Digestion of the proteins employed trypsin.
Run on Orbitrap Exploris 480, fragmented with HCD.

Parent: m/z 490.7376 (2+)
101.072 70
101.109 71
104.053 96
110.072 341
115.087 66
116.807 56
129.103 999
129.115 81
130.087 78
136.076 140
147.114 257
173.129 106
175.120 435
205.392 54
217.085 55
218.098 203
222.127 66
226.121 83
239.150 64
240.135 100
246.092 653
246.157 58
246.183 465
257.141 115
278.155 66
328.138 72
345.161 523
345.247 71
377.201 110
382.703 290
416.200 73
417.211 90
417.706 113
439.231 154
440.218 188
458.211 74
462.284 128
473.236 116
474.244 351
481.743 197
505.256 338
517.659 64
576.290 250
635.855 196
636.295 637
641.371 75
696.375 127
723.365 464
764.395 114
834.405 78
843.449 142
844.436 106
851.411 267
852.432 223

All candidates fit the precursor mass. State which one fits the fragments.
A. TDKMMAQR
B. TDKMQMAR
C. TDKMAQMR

Answer: B
Counting the matched b and y ions gives 7 for A, 9 for B and 7 for C.

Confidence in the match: 99%
Annotation: imm(Q) at 101.072; imm(K) at 101.109; imm(M) at 104.053; imm(R) at 129.115; y1 at 175.120; b2 at 217.085; y2 at 246.157; y3 at 377.201; y6²⁺ at 382.703; y7²⁺ at 440.218; b4-H2O at 458.211; precursor-H2O²⁺ at 481.743; y4 at 505.256; y5 at 636.295; y6 at 764.395